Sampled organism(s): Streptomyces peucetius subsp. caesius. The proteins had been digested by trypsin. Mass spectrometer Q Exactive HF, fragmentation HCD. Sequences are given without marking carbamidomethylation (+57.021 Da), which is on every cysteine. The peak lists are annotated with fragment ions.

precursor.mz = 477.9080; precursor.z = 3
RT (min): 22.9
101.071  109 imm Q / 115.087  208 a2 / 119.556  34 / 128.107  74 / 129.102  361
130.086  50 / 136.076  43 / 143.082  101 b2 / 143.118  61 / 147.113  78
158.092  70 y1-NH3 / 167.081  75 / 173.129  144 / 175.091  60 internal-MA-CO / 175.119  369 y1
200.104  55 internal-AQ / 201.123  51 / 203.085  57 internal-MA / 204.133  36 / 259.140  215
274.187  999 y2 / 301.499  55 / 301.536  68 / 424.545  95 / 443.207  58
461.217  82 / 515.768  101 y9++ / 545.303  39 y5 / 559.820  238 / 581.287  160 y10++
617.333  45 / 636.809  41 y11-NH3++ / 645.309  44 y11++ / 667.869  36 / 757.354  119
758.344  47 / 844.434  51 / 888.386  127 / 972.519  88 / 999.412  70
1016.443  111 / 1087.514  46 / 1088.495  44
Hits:
* AAQMAEREGVDVR: 0.99
Modified residues: none
Intensity explained: 48%
Bonds covered: 6 of 12
Observed mass: 1430.702 Da
Residues the ladder does not order: A5-E8, G9-D11